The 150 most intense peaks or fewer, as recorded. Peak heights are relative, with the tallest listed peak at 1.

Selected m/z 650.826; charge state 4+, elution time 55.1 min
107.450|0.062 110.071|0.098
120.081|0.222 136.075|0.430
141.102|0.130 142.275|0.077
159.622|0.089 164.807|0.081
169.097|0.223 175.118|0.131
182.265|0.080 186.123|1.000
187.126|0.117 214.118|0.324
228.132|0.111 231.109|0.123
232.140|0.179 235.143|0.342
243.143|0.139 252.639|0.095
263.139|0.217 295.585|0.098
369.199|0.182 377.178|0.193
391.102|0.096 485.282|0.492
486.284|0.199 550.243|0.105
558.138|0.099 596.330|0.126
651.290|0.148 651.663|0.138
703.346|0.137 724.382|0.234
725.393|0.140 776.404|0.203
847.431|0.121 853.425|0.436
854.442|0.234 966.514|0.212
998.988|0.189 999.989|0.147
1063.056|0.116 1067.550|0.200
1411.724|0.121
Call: NVYVQFSSHQELTTIEQNIHGR (0.99)
Theoretical neutral mass: 2599.2779 Da
Neutral mass: 2599.275 Da
Order taken from the database: N1-V2, V4-Q5, F6-T13, N18-I19
Matched peaks: 175.118 (y1+), 232.140 (y2+), 369.199 (y3+), 596.330 (y5+), 724.382 (y6+), 853.425 (y7+), 966.514 (y8+), 1067.550 (y9+), 998.988 (y17++), 214.118 (b2+), 377.178 (b3+), 186.123 (a2+), 228.132 (internal VQ), 235.143 (internal VY-CO), 263.139 (internal VY), 110.071 (immonium H), 120.081 (immonium F), 136.075 (immonium Y), 187.126 (a2+ 13C)

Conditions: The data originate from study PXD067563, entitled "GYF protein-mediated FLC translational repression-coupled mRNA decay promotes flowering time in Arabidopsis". Organism of origin: Arabidopsis thaliana. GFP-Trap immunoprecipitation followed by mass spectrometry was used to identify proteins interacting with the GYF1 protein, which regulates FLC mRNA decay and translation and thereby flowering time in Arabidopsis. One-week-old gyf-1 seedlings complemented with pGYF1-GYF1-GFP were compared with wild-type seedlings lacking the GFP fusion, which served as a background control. Experimental condition: material: seedlings; time: 1 week old; genotype: wild type; treatment: GFP-Trap pull-down; extract: GFP-Trap immunoprecipitate, on-bead digest. The digesting enzyme was trypsin. Fragmentation by HCD; spectra measured on Orbitrap Eclipse.